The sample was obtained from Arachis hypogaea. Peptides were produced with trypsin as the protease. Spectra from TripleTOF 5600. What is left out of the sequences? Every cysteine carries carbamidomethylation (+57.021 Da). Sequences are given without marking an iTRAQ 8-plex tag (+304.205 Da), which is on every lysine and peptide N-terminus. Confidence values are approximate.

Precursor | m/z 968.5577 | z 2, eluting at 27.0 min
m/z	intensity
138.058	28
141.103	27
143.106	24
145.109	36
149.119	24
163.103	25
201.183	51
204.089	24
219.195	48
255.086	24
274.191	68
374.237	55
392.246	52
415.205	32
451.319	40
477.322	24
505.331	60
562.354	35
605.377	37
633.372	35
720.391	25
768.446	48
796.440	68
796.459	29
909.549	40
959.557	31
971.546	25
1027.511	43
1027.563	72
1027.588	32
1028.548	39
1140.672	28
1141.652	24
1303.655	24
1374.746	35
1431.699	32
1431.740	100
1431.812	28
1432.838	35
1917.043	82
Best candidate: SIGAYIGPAGGSVVEVR
Chance of being right: 90%
Alternatives: n/a
Molecular formula: C79[13C]7H142N23[15N]O26; Mass error: +14.3 ppm; Intensity explained: 33%; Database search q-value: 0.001; Neutral mass: 1935.101 Da; Residues whose order the peaks leave open: A4-Y5, G7-E15, V16-R17
Fragment assignments:
mz,ion
274.191,y2
392.246,b1
505.331,b2
562.354,b3
796.459,b5
909.549,b6
959.557,precursor-H2O^2+
1027.563,y11
1374.746,y14
1431.740,y15